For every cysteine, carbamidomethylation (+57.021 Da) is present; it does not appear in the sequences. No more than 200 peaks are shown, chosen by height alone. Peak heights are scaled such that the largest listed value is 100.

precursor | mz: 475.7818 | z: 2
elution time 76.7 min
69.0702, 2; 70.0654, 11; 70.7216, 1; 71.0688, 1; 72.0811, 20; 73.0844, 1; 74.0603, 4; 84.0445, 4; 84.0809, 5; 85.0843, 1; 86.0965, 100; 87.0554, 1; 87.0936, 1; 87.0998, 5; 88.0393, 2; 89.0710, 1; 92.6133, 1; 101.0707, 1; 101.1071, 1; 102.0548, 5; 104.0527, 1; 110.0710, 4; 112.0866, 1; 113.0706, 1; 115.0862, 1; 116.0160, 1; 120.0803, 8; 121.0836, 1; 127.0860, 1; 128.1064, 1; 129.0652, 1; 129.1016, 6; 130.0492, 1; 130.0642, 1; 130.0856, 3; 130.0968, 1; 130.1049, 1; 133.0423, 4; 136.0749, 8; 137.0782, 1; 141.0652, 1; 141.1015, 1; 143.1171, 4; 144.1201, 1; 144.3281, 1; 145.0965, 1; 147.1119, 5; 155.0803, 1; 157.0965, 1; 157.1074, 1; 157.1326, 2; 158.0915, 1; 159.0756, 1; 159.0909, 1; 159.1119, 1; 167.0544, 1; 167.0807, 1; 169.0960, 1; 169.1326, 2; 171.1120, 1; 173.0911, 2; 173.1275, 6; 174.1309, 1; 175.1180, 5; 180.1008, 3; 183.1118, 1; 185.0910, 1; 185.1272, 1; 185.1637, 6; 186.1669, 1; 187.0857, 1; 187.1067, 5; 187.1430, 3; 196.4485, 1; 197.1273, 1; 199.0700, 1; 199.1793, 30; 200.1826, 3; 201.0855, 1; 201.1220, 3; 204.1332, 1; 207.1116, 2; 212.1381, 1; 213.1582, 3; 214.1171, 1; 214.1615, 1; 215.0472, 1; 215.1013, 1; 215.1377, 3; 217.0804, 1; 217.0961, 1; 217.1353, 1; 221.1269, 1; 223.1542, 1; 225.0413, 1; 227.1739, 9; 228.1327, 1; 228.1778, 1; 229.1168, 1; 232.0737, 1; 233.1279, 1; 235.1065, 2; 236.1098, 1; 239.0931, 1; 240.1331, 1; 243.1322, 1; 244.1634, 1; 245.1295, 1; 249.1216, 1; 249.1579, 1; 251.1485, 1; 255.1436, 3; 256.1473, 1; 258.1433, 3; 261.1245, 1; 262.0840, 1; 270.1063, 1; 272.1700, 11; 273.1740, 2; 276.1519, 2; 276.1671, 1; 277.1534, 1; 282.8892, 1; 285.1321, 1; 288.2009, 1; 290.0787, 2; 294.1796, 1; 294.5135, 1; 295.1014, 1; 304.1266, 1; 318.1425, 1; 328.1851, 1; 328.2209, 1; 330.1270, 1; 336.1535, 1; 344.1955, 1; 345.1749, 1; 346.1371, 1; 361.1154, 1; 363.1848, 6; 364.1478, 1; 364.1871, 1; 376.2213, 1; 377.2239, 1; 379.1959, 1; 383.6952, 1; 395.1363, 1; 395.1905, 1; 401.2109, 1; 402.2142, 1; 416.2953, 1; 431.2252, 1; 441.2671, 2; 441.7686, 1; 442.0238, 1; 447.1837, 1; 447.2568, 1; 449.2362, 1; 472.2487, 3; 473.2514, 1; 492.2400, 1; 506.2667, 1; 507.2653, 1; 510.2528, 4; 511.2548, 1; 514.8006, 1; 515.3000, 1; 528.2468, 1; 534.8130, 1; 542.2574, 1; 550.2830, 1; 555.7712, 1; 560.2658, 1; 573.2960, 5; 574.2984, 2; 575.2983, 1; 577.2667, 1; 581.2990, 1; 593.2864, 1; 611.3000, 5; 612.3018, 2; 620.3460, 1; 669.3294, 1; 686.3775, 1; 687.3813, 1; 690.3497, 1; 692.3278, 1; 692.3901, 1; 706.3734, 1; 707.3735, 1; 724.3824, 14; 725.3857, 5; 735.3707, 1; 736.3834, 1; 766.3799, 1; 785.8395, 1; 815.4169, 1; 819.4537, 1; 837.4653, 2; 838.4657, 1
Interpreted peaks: 147.11 y1 +K | 276.15 y2 +E | 363.18 y3 +S | 510.25 y4 +F | 611.30 y5 +T | 724.38 y6 +L | 837.47 y7 +I | 227.17 b2 +II | 129.10 y1-H2O | 130.09 y1-NH3 | 258.14 y2-H2O | 345.17 y3-H2O | 492.24 y4-H2O | 593.29 y5-H2O | 706.37 y6-H2O | 819.45 y7-H2O | 199.18 a2 | 187.14 internal LT-CO | 197.13 internal LT-H2O | 199.07 internal SE-H2O | 207.11 internal FS-CO | 215.14 internal LT | 217.08 internal SE | 217.10 internal FS-H2O | 221.13 internal TF-CO | 235.11 internal FS | 249.12 internal TF | 318.14 internal TFS-H2O | 328.22 internal ILT | 336.15 internal TFS | 346.14 internal FSE-H2O | 364.15 internal FSE | 449.24 internal LTFS | 74.06 imm(T) | 84.04 imm(E-H2O) | 84.08 imm(K-NH3) | 86.10 imm(L/I) | 101.11 imm(K) | 102.05 imm(E) | 120.08 imm(F) | 85.08 imm(K-NH3) 13C | 87.10 imm(L/I) 13C | 121.08 imm(F) 13C | 200.18 a2 13C | 228.18 b2 13C | 236.11 internal FS 13C | 364.19 y3 13C | 511.25 y4 13C | 612.30 y5 13C | 707.37 y6-H2O 13C | 725.39 y6 13C | 838.47 y7 13C
Shortlist:
- IILTFSEK [99%]
PTMs: none
Precursor error: +0.6 ppm
Matched intensity: 56%
Backbone bonds with an ion: 7 of 7
Order taken from the database: none
Another precursor seems to contribute: VLYACELTAEPR, 3+, precursor 474.58. Ions: 175.12 y1 | 213.16 b2 | 272.17 y2 | 376.22 b3 | 401.21 y3 | 447.26 b4 | 472.25 y4 | 573.30 y5 | 686.38 y6 | 815.42 y7

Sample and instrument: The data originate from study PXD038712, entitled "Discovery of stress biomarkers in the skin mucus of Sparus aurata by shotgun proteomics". Sampled organism(s): Sparus aurata. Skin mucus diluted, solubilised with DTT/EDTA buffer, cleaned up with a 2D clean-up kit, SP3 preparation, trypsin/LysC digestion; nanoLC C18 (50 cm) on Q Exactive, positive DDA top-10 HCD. Sample conditions: material: skin mucus; treatment: repeated net-handling. Digestion protease: trypsin. Run on Q Exactive.